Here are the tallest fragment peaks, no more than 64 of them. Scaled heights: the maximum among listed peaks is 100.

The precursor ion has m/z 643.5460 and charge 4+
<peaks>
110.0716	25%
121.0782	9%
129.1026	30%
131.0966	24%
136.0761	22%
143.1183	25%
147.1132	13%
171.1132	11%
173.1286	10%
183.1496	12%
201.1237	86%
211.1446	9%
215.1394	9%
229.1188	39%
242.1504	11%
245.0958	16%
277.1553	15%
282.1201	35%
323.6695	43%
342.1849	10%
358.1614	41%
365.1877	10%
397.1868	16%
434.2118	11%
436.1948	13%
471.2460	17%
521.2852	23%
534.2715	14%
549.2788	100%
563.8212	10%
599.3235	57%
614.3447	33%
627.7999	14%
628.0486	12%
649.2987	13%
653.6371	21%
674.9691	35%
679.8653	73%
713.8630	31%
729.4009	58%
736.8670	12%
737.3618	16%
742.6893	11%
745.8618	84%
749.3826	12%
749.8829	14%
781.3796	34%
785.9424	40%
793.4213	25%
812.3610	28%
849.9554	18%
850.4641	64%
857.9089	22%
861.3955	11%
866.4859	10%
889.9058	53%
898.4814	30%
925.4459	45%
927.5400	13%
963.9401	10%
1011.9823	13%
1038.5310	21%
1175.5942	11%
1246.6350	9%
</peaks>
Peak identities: {"534.2715": "y4", "649.2987": "y5", "812.3610": "y6", "925.4459": "y7", "1038.5310": "y8", "1175.5942": "y9", "1246.6350": "y10", "745.8618": "y12(2+)", "781.3796": "y13(2+)", "861.3955": "y14(2+)", "889.9058": "y15(2+)", "674.9691": "y17(3+)", "282.1201": "b3", "436.1948": "b5", "549.2788": "b6", "323.6695": "b7(2+)", "397.1868": "b8(2+)", "713.8630": "y12-CH4SO(2+)", "749.3826": "y13-CH4SO(2+)", "857.9089": "y15-CH4SO(2+)", "521.2852": "a6", "110.0716": "immonium H", "136.0761": "immonium Y", "749.8829": "y13-CH4SO(2+) 13C"}
Proposed peptides:
  SGHPGLPM[+15.9949]GC[+57.0215]APM[+15.9949]AHILYDEVMR (almost certain, 99%)
Molecular formula: C109H171N31O33S4
Theoretical neutral mass: 2570.1538 Da
Precursor error: +0.4 ppm
Intensity explained: 43%
Bonds covered: 15 of 22
Protein's organism: Arabidopsis thaliana
Precursor neutral mass: 2570.155 Da
Order not shown by the fragments: S1-H3, P4-G5, P12-M13, E20-R23

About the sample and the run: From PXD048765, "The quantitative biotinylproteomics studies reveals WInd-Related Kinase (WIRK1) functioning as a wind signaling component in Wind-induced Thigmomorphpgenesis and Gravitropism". Source organism: Arabidopsis thaliana. Recorded for this sample: material: aerial parts; treatment: wind 4 m/s for 5 min; genotype: MKK1-TurboID transgenic. Instrument | Orbitrap Fusion Lumos.